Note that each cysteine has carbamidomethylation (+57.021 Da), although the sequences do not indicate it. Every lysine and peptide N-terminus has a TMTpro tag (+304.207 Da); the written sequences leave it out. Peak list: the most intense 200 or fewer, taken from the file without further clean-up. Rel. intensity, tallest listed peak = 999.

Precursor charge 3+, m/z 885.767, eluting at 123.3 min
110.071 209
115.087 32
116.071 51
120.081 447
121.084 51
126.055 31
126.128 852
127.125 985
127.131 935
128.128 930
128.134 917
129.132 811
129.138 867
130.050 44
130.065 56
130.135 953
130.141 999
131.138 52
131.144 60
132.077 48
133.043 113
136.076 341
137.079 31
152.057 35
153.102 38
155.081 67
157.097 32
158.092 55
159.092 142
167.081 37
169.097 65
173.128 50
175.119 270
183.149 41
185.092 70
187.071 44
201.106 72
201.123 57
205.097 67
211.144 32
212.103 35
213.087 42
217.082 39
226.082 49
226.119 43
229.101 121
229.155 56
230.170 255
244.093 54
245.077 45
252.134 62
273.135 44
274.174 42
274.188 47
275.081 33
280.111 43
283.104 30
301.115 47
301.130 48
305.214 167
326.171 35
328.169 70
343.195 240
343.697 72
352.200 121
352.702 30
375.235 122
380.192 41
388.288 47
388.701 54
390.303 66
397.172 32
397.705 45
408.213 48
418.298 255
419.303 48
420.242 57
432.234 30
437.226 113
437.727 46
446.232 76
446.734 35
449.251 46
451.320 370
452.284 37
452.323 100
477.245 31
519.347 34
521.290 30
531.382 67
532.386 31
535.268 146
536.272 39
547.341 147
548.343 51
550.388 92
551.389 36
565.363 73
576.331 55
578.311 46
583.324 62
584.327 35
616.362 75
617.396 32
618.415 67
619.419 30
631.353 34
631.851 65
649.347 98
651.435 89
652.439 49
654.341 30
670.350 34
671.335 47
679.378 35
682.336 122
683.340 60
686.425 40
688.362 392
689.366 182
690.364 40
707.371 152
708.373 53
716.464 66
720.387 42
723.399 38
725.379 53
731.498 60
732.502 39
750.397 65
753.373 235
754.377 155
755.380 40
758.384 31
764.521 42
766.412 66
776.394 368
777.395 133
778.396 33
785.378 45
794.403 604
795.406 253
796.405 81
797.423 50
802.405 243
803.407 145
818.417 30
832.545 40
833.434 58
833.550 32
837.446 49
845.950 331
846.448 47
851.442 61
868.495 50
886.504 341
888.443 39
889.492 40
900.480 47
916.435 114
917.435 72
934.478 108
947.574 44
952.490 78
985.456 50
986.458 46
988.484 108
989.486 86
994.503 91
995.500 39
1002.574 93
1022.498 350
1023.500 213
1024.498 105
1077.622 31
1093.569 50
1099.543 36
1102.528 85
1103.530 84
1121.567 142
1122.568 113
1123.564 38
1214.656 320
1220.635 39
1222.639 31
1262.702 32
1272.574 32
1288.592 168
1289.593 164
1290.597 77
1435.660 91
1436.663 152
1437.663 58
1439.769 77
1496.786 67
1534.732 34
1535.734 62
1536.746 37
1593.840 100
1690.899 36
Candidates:
1. LECSPMVVFGENWNPSETVR (very high)
Theoretical neutral mass: 2654.2793 Da; Matched intensity: 63%; Cleavages seen: 15 of 19; Residues the ladder does not order: P5-M6, G10-E11, P15-E17
Fragment annotation:
* 120.081 = immonium F
* 121.084 = immonium F isotope
* 126.128 = reporter ion
* 127.125 = reporter ion
* 127.131 = reporter ion
* 128.128 = reporter ion
* 128.134 = reporter ion
* 129.132 = reporter ion
* 129.138 = reporter ion
* 130.135 = reporter ion
* 130.141 = reporter ion
* 131.138 = reporter ion
* 131.144 = reporter ion
* 133.043 = immonium C(cam)
* 158.092 = y1-NH3
* 159.092 = immonium W
* 175.119 = y1
* 274.188 = y2
* 283.104 = internal GEN-H2O
* 301.115 = internal GEN
* 305.214 = cleaved tag
* 328.169 = internal PMV
* 375.235 = y3
* 390.303 = a1
* 418.298 = b1
* 419.303 = b1 isotope
* 519.347 = a2
* 547.341 = b2
* 548.343 = b2 isotope
* 670.350 = y6-H2O
* 671.335 = y6-NH3
* 679.378 = a3
* 688.362 = y6
* 689.366 = y6 isotope
* 690.364 = y6 2nd isotope
* 707.371 = b3
* 708.373 = b3 isotope
* 766.412 = a4
* 776.394 = b4-H2O
* 777.395 = b4-H2O isotope
* 778.396 = b4-H2O 2nd isotope
* 785.378 = y7-NH3
* 794.403 = b4
* 795.406 = b4 isotope
* 796.405 = b4 2nd isotope
* 802.405 = y7
* 803.407 = y7 isotope
* 988.484 = y8
* 989.486 = y8 isotope
* 994.503 = a6
* 995.500 = a6 isotope
* 1022.498 = b6
* 1023.500 = b6 isotope
* 1024.498 = b6 2nd isotope
* 1093.569 = a7
* 1102.528 = y9
* 1103.530 = y9 isotope
* 1121.567 = b7
* 1122.568 = b7 isotope
* 1123.564 = b7 2nd isotope
* 1220.635 = b8
* 1288.592 = y11
* 1289.593 = y11 isotope
* 1290.597 = y11 2nd isotope
* 1435.660 = y12
* 1436.663 = y12 isotope
* 1437.663 = y12 2nd isotope
* 1534.732 = y13
* 1535.734 = y13 isotope
* 1536.746 = y13 2nd isotope
Another precursor seems to contribute: LISLTDENALSGNEELTVK (3+, m/z 885.50): y1 451.320, b2 531.382, y2 550.388, b3 618.415, y3 651.435, b4 731.498, y4 764.521, b5 832.545, b6 947.574

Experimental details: Material from Homo sapiens was analysed. Cleavage enzyme: trypsin. Tandem mass spectra were obtained on Orbitrap Exploris 480 by means of HCD fragmentation.